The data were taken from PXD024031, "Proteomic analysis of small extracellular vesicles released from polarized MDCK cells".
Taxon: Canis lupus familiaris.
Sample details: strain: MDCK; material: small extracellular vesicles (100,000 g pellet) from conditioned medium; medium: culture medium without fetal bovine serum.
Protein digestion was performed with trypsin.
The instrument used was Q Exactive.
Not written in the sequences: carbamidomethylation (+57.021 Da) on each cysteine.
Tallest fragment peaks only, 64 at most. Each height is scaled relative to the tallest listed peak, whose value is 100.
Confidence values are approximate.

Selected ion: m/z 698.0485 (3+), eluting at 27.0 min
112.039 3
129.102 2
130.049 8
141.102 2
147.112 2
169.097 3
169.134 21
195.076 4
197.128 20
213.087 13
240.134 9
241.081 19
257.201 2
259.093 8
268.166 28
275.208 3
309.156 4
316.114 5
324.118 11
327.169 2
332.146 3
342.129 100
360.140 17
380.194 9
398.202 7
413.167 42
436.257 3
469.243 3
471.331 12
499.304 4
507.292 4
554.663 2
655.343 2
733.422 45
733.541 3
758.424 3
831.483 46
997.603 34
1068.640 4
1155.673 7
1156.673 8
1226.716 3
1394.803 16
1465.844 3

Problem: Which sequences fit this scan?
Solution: [Acetyl]-SETAPVAPAASAPAEKTPVKK
Assignment confidence: confident
Alternative assignments: none

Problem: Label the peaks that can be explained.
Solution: 129.102 [y(1)-H2O] | 130.049 [b(1)] | 141.102 [int AP-CO] | 147.112 [y(1)] | 169.097 [int AP] | 169.134 [int PV-CO] | 197.128 [int PV] | 240.134 [int APA] | 241.081 [b(2)-H2O] | 259.093 [b(2)] | 268.166 [int APV] | 275.208 [y(2)] | 327.169 [int PAAS] | 332.146 [a(3)] | 342.129 [b(3)-H2O] | 360.140 [b(3)] | 398.202 [int PAASA] | 413.167 [b(4)-H2O] | 436.257 [int PVAPA] | 471.331 [y(4)] | 499.304 [y(9)++] | 507.292 [int PVAPAA] | 733.422 [y(15)++] | 831.483 [y(17)++] | 997.603 [y(9)] | 1068.640 [y(10)] | 1155.673 [y(11)] | 1156.673 [y(11) 13C] | 1226.716 [y(12)] | 1394.803 [y(14)] | 1465.844 [y(15)]

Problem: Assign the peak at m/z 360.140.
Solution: m/z 360.140 is b(3): the first 3 residues (SET), charge 1+.